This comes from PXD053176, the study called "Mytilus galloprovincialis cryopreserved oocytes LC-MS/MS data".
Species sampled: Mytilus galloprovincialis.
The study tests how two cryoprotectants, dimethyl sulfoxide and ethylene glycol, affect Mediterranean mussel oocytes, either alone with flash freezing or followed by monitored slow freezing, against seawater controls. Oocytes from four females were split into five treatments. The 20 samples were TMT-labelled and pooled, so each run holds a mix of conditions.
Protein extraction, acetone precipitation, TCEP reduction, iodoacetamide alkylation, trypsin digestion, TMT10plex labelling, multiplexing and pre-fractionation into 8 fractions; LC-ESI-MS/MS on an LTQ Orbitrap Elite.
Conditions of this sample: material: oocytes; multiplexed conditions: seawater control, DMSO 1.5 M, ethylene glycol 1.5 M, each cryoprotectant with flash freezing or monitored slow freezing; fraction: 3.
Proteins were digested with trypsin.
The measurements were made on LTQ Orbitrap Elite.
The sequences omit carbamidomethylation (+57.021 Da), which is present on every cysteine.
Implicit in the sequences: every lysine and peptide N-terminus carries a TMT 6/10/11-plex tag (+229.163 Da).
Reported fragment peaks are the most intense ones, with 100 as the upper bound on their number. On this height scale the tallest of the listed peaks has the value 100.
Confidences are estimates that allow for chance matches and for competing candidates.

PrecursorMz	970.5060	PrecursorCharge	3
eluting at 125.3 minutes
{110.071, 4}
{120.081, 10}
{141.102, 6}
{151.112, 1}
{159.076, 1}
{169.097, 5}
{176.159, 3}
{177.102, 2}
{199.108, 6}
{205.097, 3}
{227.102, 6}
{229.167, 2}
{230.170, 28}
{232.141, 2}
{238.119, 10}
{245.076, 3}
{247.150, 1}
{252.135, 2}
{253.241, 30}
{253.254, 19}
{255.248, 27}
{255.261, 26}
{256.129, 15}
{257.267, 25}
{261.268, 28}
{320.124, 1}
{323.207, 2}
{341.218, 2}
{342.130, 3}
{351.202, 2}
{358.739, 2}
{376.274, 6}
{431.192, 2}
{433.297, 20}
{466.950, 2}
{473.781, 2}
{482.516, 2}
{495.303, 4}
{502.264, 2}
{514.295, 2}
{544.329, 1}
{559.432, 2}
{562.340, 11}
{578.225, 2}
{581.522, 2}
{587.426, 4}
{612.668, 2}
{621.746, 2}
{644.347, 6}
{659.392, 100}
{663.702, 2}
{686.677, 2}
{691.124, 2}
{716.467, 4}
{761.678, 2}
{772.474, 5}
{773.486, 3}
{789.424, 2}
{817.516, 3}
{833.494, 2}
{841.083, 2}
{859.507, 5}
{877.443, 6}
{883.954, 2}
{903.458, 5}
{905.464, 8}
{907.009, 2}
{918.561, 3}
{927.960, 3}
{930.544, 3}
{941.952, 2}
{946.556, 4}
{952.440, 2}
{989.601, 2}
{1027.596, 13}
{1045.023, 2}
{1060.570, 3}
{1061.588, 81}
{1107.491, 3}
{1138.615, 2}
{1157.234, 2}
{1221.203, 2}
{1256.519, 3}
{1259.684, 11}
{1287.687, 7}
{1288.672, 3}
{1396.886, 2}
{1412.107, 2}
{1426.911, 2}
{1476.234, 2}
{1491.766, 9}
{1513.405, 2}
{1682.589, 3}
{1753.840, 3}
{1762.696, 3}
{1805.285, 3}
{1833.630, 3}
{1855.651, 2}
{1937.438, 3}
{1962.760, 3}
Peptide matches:
#1 KETEDPEFGFDEPASIPEGK | almost certain, 99%
Error: +0.4 ppm
Bonds covered: 16 of 19
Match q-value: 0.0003
From protein: NADH dehydrogenase [ubiquinone] 1 alpha subcomplex assembly factor 4 (MGAL_10B070690, A0A8B6G580)
Observed mass: 2908.496 Da
Order not shown by the fragments: P6-E7, F8-G9, F10-D11
Fragment annotation:
659.392,y4
1061.588,b5
230.170,cleaved tag
433.297,y2
256.129,int PAS
1027.596,y8
562.340,y3
1259.684,a7
238.119,int PAS-H2O
120.081,imm. F
1491.766,b9
1287.687,b7
199.108,int PE-CO
376.274,y1
644.347,b7²⁺
877.443,b11²⁺
141.102,int PA-CO
227.102,int PE
772.474,y5
169.097,int PA
859.507,y6
587.426,b1
946.556,b4
716.467,b2
1753.840,b11
245.076,int ED
930.544,y7
342.130,int EDP
817.516,b3
205.097,int FG
918.561,a4
177.102,int FG-CO
1138.615,y9-H2O
431.192,int PEFG
941.952,b12²⁺
559.432,a1
514.295,y8²⁺
473.781,b4²⁺
358.739,b2²⁺
544.329,y3-H2O
159.076,int AS
320.124,int GFD